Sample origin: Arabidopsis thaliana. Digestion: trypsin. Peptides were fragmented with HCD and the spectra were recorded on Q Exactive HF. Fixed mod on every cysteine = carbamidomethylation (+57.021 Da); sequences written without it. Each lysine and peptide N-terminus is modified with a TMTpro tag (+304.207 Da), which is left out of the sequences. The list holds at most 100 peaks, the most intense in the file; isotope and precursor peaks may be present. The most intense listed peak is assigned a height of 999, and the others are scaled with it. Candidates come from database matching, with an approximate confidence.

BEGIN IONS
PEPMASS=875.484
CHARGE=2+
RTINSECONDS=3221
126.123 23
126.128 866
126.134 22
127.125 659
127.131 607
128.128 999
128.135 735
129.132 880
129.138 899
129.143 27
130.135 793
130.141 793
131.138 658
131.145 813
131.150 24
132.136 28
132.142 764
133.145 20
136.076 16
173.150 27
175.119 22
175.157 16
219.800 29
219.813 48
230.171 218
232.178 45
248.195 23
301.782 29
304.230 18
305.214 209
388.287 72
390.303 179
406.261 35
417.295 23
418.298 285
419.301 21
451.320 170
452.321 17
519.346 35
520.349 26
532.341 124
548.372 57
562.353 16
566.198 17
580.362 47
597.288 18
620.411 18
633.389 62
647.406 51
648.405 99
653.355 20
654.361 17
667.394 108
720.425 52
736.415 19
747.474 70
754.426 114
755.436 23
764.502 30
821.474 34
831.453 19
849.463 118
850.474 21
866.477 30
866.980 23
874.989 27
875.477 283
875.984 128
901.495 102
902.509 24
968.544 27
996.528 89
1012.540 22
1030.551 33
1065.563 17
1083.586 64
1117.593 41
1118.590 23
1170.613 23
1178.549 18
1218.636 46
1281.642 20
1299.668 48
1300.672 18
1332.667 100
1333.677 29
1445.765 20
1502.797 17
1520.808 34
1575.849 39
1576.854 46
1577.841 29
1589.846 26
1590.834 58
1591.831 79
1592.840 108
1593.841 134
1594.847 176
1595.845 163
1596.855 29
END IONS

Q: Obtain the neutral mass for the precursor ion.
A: It comes to 1748.953 Da, via (m/z − 1.00728) × 2.

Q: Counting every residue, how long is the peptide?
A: Residue count: 10.

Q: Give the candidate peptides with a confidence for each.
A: INTSEFSSEK
Estimated probability: 99%

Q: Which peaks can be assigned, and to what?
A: 126.12 -> reporter, 126.13 -> reporter, 126.13 -> reporter, 127.13 -> reporter, 127.13 -> reporter, 128.13 -> reporter, 128.14 -> reporter, 129.13 -> reporter, 129.14 -> reporter, 129.14 -> reporter, 130.14 -> reporter, 130.14 -> reporter, 131.14 -> reporter, 131.15 -> reporter, 131.15 -> reporter, 132.14 -> reporter, 132.14 -> reporter, 133.15 -> reporter, 305.21 -> cleaved tag, 390.30 -> a1, 418.30 -> b1, 419.30 -> b1 M+1, 451.32 -> y1, 452.32 -> y1 M+1, 532.34 -> b2, 562.35 -> y2-H2O, 580.36 -> y2, 633.39 -> b3, 667.39 -> y3, 720.43 -> b4, 736.42 -> y4-H2O, 754.43 -> y4, 755.44 -> y4 M+1, 821.47 -> a5, 831.45 -> b5-H2O, 849.46 -> b5, 850.47 -> b5 M+1, 866.48 -> prec-H2O++, 866.98 -> prec-H2O++ M+1, 875.48 -> prec++, 875.98 -> prec++ M+1, 901.50 -> y5, 968.54 -> a6, 996.53 -> b6, 1065.56 -> b7-H2O, 1332.67 -> y9, 1333.68 -> y9 M+1

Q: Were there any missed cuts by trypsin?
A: No missed sites.

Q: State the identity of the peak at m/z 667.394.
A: The ion observed at m/z 667.394 is y3. It represents the last 3 residues (SEK), charge 1+.

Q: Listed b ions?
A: b1, b2, b3, b4, b5 and b6.